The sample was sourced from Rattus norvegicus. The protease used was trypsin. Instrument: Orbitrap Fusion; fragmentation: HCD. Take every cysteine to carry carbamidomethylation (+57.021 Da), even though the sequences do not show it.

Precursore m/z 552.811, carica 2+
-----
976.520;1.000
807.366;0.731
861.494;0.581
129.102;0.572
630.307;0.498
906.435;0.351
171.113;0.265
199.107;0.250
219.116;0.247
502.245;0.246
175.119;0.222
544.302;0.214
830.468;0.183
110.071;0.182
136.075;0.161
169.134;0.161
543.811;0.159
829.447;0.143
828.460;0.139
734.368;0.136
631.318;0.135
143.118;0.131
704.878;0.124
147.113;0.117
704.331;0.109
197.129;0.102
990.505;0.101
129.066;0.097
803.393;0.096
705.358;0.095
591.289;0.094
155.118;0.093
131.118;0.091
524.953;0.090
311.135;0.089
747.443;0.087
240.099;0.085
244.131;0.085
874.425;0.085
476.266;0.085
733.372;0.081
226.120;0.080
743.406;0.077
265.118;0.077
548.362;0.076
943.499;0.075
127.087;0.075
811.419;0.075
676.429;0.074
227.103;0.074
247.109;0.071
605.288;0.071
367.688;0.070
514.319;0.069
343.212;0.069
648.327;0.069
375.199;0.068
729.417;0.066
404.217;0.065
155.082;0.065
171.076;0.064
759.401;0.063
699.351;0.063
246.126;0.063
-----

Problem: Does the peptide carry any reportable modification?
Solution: No modifications to list.

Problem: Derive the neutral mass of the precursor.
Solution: It comes to 1103.607 Da, via (m/z − 1.00728) × 2.

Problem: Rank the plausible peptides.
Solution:
1. KDGGAQLLFR: secure

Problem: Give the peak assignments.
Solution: y1 175.119, b2-H2O 226.120, b2-NH3 227.103, b2 244.131, precursor-H2O^2+ 543.811, precursor-NH3^2+ 544.302, y4 548.362, y6 747.443, y8 861.494, y9 976.520

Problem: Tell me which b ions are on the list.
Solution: b2.

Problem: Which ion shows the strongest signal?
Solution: That's y9 at m/z 976.520, in other words the last 9 residues (DGGAQLLFR), charge 1+.

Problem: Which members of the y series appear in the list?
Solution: y1, y4, y6, y8 and y9.

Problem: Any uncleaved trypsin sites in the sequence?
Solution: Missed cleavages: 1; C-terminal to K1.